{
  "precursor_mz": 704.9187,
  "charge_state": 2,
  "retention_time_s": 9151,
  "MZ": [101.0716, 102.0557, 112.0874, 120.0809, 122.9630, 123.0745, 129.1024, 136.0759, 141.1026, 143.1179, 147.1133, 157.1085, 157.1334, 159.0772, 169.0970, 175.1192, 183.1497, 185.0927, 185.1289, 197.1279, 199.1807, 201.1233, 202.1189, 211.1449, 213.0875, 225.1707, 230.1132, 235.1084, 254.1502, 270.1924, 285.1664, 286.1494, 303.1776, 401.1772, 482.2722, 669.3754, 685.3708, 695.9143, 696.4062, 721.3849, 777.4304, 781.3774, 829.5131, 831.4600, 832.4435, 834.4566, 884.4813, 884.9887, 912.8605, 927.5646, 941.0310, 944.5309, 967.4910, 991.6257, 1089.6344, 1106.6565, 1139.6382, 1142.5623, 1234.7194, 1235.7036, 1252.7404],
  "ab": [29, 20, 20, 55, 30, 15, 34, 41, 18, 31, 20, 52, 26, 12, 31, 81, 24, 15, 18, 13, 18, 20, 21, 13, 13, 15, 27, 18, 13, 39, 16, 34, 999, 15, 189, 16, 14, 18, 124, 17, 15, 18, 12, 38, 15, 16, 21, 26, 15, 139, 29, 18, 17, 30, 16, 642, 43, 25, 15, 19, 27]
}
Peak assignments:
- 101.0716: imm Q
- 112.0874: imm R-NH3
- 157.1085: y(1)-H2O
- 175.1192: y(1)
- 183.1497: int LP-CO
- 185.0927: int PD-CO
- 211.1449: int LP
- 213.0875: int PD
- 270.1924: b(2)
- 285.1664: y(2)-H2O
- 286.1494: y(2)-NH3
- 303.1776: y(2)
- 401.1772: y(3)-NH3
- 482.2722: b(4)
- 695.9143: parent-H2O^2
- 696.4062: parent-NH3^2
- 927.5646: y(8)
- 991.6257: b(9)
- 1089.6344: b(10)-NH3
- 1106.6565: b(10)
- 1139.6382: y(10)
- 1234.7194: b(11)
- 1235.7036: y(11)-NH3
- 1252.7404: y(11)
Leading candidate: RLPDVVVLVDQR
Confidence: 99%
Competing matches: none
Molecular formula: C62H109N19O18 | Calculated monoisotopic mass: 1407.8198 Da | Share of listed intensity explained: 76% | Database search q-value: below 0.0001

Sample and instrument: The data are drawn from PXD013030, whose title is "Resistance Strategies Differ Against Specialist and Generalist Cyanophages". Experimental condition: organism: Synechococcus; treatment: cyanophage infection. Protease: trypsin. Which instrument and fragmentation? Q Exactive and HCD.